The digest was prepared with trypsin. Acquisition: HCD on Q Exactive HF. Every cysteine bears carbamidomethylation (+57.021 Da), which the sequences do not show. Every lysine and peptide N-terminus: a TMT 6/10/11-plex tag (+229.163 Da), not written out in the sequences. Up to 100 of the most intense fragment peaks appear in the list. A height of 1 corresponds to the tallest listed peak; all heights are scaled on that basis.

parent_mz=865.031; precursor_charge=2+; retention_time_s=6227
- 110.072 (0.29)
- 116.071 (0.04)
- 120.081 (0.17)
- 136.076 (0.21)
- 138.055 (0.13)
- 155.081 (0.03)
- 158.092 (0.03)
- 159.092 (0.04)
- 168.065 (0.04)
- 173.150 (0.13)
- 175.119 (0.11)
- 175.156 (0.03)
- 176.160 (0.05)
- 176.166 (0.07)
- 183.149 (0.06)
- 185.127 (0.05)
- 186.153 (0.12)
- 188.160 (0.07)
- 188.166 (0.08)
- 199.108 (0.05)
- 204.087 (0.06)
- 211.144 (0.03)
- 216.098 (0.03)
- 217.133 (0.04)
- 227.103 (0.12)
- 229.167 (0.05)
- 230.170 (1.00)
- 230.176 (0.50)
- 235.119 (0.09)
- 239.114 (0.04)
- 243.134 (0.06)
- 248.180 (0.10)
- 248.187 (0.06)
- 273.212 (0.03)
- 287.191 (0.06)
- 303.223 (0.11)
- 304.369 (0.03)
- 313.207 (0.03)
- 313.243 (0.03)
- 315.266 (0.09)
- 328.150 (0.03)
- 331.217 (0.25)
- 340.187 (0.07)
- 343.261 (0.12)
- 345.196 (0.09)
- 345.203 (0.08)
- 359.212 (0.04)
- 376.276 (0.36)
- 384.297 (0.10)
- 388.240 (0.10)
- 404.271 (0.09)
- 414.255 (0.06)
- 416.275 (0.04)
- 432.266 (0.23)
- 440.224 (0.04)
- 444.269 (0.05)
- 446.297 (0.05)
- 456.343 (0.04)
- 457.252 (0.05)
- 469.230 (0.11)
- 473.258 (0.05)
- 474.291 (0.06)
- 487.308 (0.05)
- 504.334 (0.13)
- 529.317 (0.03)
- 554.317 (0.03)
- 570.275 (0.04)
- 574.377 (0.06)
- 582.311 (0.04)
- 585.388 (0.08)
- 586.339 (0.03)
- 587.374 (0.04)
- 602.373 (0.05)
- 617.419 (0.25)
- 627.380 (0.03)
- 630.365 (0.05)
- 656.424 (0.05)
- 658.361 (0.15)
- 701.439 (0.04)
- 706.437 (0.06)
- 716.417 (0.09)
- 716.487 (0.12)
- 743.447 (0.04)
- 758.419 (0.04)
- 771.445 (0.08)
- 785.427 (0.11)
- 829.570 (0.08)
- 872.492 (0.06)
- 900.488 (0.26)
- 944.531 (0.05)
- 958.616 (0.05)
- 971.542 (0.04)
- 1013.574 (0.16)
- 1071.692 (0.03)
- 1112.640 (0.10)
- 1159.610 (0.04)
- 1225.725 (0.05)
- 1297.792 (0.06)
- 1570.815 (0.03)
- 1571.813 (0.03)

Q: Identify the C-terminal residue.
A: Lysine, symbol K.

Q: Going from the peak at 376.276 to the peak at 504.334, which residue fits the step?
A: Peak-to-peak difference 128.058; matches glutamine (Q), residue mass 128.059.

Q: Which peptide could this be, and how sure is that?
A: TTPELEIVLQK [very strong, 99%]

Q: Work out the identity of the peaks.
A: 376.276: y1, 504.334: y2, 617.419: y3, 716.487: y4, 829.570: y5, 958.616: y6, 1071.692: y7, 1297.792: y9, 331.217: b1, 432.266: b2, 529.317: b3, 658.361: b4, 771.445: b5, 900.488: b6, 1013.574: b7, 1112.640: b8, 1225.725: b9, 487.308: y2-NH3, 414.255: b2-H2O, 303.223: a1, 404.271: a2, 630.365: a4, 743.447: a5, 872.492: a6, 328.150: TPE internal, 340.187: PEL internal, 469.230: PELE internal, 582.311: PELEI internal, 230.170: whole tag
Probably mixed in: PFLELDTNLPANR, charge 2, m/z 864.98; its peaks: 175.119: y1, 457.252: y4, 474.291: b2, 587.374: b3, 716.417: b4, 785.427: y7, 944.531: b6